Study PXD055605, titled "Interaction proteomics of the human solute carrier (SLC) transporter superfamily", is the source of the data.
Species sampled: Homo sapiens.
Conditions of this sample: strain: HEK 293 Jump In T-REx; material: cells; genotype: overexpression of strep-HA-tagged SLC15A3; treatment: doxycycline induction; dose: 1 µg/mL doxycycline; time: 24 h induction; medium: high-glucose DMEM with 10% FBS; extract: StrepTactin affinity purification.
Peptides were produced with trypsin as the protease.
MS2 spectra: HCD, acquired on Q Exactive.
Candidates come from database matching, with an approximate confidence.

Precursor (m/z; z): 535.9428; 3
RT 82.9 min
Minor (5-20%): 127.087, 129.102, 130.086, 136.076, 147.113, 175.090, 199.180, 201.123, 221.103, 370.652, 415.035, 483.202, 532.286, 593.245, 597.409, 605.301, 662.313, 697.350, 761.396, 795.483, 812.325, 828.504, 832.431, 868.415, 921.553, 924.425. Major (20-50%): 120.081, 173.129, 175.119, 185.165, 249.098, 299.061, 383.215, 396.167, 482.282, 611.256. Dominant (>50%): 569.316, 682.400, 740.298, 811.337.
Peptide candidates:
1. (pyro)-QHFSQEALLSVAHR - high, 99%
Mods: cyclisation to pyroglutamate on the N-terminus; Molecular formula: C71H108N22O21; Precursor mass error: +0.4 ppm; Explained intensity: 67%; Backbone bonds with an ion: 11 of 13; Protein's organism: Homo sapiens; Measured neutral mass: 1604.807 Da
Fragment ions:
175.119,y1 +R
383.215,y3 +AH
482.282,y4 +V
569.316,y5 +S
682.400,y6 +L
795.483,y7 +L
249.098,b2 +(pyro)-QH
396.167,b3 +F
483.202,b4 +S
611.256,b5 +Q
740.298,b6 +E
370.652,b6^2
811.337,b7 +A
924.425,b8 +L
593.245,b5-H2O
221.103,a2
173.129,internal LS-CO
201.123,internal LS
120.081,immonium F